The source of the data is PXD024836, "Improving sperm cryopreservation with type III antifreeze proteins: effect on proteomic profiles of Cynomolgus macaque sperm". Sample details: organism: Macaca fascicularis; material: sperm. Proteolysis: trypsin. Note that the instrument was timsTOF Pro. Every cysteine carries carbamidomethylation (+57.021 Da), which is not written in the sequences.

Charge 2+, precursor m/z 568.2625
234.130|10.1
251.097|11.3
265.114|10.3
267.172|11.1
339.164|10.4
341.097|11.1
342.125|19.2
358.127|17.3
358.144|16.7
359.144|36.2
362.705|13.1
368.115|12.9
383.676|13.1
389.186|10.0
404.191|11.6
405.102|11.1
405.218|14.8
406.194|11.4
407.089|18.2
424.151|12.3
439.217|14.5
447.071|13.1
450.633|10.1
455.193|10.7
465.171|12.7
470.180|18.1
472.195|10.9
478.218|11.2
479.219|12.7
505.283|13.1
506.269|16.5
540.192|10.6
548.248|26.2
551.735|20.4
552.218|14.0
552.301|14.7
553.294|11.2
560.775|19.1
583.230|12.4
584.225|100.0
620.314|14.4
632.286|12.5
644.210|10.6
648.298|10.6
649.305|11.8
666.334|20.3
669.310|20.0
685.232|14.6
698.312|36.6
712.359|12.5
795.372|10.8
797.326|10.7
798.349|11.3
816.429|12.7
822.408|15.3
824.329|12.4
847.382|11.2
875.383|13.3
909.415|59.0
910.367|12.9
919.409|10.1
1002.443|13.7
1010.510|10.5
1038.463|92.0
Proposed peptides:
1. PEDQNLYEK - secure, 99%
Mods: none
Elemental formula: C49H74N12O19
Explained intensity: 33%
Cleavages seen: 6 of 8
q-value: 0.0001
Neutral mass: 1134.510 Da
Peak identities: b3+ 342.125 | y6-NH3++ 389.186 | int(LYE) 406.194 | y3+ 439.217 | b4+ 470.180 | y4+ 552.301 | b5+ 584.225 | y5-NH3+ 649.305 | y5+ 666.334 | y7+ 909.415 | y8+ 1038.463